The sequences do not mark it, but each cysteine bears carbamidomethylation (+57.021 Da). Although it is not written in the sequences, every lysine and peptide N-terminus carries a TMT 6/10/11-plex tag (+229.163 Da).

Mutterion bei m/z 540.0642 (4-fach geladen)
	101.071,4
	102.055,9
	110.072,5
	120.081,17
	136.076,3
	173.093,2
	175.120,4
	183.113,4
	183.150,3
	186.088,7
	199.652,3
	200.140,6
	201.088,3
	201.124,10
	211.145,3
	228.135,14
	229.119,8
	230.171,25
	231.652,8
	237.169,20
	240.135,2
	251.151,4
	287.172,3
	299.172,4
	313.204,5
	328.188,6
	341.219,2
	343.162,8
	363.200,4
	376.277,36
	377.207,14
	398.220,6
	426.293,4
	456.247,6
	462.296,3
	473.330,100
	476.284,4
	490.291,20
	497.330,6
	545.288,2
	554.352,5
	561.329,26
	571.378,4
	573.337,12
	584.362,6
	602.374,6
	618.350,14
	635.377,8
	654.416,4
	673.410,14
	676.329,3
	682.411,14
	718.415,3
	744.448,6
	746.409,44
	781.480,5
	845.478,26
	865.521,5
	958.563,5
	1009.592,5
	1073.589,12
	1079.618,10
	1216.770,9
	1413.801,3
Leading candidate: M[+15.9949]IAGQVLDINLAAEPK
How sure: firm
Formula: C90[13C]8H167N21[15N]2O28S
Error: -0.2 ppm
Matched intensity: 79%
Bond coverage: 13 of 15
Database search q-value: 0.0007
Protein match: Heterogeneous nuclear ribonucleoproteins C1/C2 (HNRNPC, P07910)
Protein's organism: Homo sapiens
Order not shown by the fragments: I9-L11
Peak labels:
	101.071,4 imm. Q
	102.055,9 imm. E
	110.072,5 unknown
	120.081,17 unknown
	136.076,3 unknown
	173.093,2 AE-CO internal
	175.120,4 unknown
	183.113,4 unknown
	183.150,3 unknown
	186.088,7 GQ internal
	199.652,3 unknown
	200.140,6 QV-CO internal
	201.088,3 AE internal
	201.124,10 LD-CO internal
	211.145,3 unknown
	228.135,14 QV internal
	229.119,8 LD internal
	230.171,25 cleaved tag
	231.652,8 unknown
	237.169,20 y2^2
	240.135,2 unknown
	251.151,4 unknown
	287.172,3 unknown
	299.172,4 NLA internal
	313.204,5 unknown
	328.188,6 VLD internal
	341.219,2 QVL internal
	343.162,8 DIN internal
	363.200,4 unknown
	376.277,36 y1
	377.207,14 b1
	398.220,6 unknown
	426.293,4 b2-CH4SO
	456.247,6 QVLD internal
	462.296,3 a2
	473.330,100 y2
	476.284,4 unknown
	490.291,20 b2
	497.330,6 b3-CH4SO
	545.288,2 unknown
	554.352,5 b4-CH4SO
	561.329,26 b3
	571.378,4 unknown
	573.337,12 unknown
	584.362,6 y3-H2O
	602.374,6 y3
	618.350,14 b4
	635.377,8 unknown
	654.416,4 unknown
	673.410,14 y4
	676.329,3 unknown
	682.411,14 b5-CH4SO
	718.415,3 a5
	744.448,6 y5
	746.409,44 b5
	781.480,5 b6-CH4SO
	845.478,26 b6
	865.521,5 unknown
	958.563,5 b7
	1009.592,5 b8-CH4SO
	1073.589,12 b8
	1079.618,10 unknown
	1216.770,9 unknown
	1413.801,3 b11

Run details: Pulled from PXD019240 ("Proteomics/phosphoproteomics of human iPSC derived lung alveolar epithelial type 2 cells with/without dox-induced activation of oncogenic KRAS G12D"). The sample derives from Homo sapiens. Experimental condition: strain: iPSC line with NKX2-1 GFP and SFTPC tdTomato reporters; material: iPSC-derived alveolar epithelial type 2 cells; genotype: doxycycline-inducible KRAS G12D in AAVS1; extract: whole proteome; tmt mix: doxycycline vs vehicle. The proteins underwent trypsin digestion. Acquired on Q Exactive HF-X. Fragment m/z values are singly charged equivalents where a charge could be assigned, and as recorded otherwise.